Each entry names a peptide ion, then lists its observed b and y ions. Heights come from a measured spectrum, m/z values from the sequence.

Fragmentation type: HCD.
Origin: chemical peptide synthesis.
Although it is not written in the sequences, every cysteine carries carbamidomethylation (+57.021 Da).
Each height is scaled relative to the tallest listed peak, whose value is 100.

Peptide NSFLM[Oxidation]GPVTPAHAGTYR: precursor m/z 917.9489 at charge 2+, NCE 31
175.119   7 <y1>
202.082   17 <b2>
338.182   4 <y2>
349.151   62 <b3>
436.722   3 <y8++>
439.230   4 <y3>
462.235   18 <b4>
487.246   6 <y9++>
496.251   16 <y4>
567.289   19 <y5>
585.307   10 <y11++>
609.270   4 <b5>
613.817   10 <y12++>
666.292   2 <b6>
687.335   13 <y13++>
704.347   13 <y6>
743.877   11 <y14++>
775.385   4 <y7>
817.411   6 <y15++>
860.927   3 <y16++>
862.413   1 <b8>
872.437   100 <y8>
963.460   2 <b9>
973.485   39 <y9>
1072.553   7 <y10>
1169.606   53 <y11>
1226.628   95 <y12>
1268.609   2 <b12>
1339.646   1 <b13>
1373.663   18 <y13>
1486.747   5 <y14>

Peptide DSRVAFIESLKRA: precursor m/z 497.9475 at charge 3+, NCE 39
203.066   1 <b2>
244.171   3 <y4++>
246.156   8 <y2>
265.140   2 <b5++>
287.687   12 <y5++>
338.674   2 <b6++>
352.208   3 <y6++>
359.167   9 <b3>
374.251   27 <y3>
395.216   1 <b7++>
408.751   2 <y7++>
458.236   9 <b4>
482.285   1 <y8++>
487.335   18 <y4>
517.803   1 <y9++>
529.273   58 <b5>
567.338   1 <y10++>
574.367   70 <y5>
645.388   1 <y11++>
676.341   100 <b6>
688.904   1 <y12++>
703.410   66 <y6>
789.425   15 <b7>
816.494   9 <y7>
918.468   5 <b8>
963.562   1 <y8>
1005.500   1 <b9>

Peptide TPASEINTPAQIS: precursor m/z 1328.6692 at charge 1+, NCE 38
106.050   10 <y1>
199.108   60 <b2>
219.134   4 <y2>
270.145   81 <b3>
347.193   8 <y3>
357.177   80 <b4>
486.219   100 <b5>
515.282   18 <y5>
599.304   30 <b6>
616.330   5 <y6>
713.346   20 <b7>
814.394   4 <b8>
982.484   2 <b10>

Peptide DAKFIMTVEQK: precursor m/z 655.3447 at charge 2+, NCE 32
147.113   26 <y1>
187.071   7 <b2>
275.171   36 <y2>
315.166   24 <b3>
368.189   1 <y6++>
404.207   28 <b7++>
404.214   28 <y3>
462.235   74 <b4>
503.282   19 <y4>
562.313   39 <y9++>
575.319   27 <b5>
597.831   17 <y10++>
604.330   39 <y5>
706.359   9 <b6>
735.371   78 <y6>
807.407   7 <b7>
848.455   86 <y7>
906.475   6 <b8>
995.523   100 <y8>
1035.518   6 <b9>
1123.618   4 <y9>
1163.577   2 <b10>

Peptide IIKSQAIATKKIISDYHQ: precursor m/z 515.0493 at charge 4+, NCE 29
147.076   36 <y1>
227.175   19 <b2>
284.135   16 <y2>
285.684   1 <b5++>
321.203   11 <b6++>
377.745   4 <b7++>
411.559   2 <y10+++>
432.618   2 <b12+++>
435.238   9 <y11+++>
447.199   28 <y3>
472.933   4 <y12+++>
496.612   3 <y13+++>
502.264   11 <y8++>
537.666   4 <b15+++>
562.226   5 <y4>
566.311   10 <y9++>
568.309   12 <y15+++>
570.361   3 <b5>
591.882   15 <b11++>
611.007   100 <y16+++>
616.835   16 <y10++>
637.707   5 <b17+++>
641.398   40 <b6>
648.424   8 <b12++>
648.702   73 <y17+++>
649.258   31 <y5>
652.354   72 <y11++>
708.896   17 <y12++>
744.414   14 <y13++>
754.482   3 <b7>
762.342   20 <y6>
808.444   3 <y14++>
851.960   32 <y15++>
875.426   18 <y7>
887.527   2 <b16++>
916.007   3 <y16++>
1003.521   7 <y8>

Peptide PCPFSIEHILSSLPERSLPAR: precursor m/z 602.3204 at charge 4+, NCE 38
175.119   38 <y1>
258.091   52 <b2>
272.166   2 <y5++>
343.209   8 <y3>
350.217   8 <y6++>
456.293   4 <y4>
463.264   6 <y8++>
484.718   7 <b8++>
502.212   3 <b4>
519.806   3 <y9++>
525.970   6 <y14+++>
543.325   8 <y5>
563.322   10 <y10++>
568.985   3 <y15+++>
606.838   35 <y11++>
635.690   11 <y17+++>
663.380   100 <y12++>
684.713   8 <y18+++>
699.426   6 <y6>
717.064   12 <y19+++>
719.922   50 <y13++>
770.407   2 <y20+++>
788.452   53 <y14++>
831.371   5 <b7>
852.973   36 <y15++>
909.515   24 <y16++>
925.521   4 <y8>
953.031   32 <y17++>
1026.565   18 <y18++>
1212.670   3 <y11>

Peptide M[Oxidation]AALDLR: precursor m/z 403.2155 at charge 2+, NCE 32
175.119   11 <y1>
219.080   14 <b2>
258.661   1 <y4++>
288.203   100 <y2>
290.117   7 <b3>
294.179   1 <y5++>
403.230   18 <y3>
516.314   12 <y4>
518.228   1 <b5>
587.351   25 <y5>
658.388   12 <y6>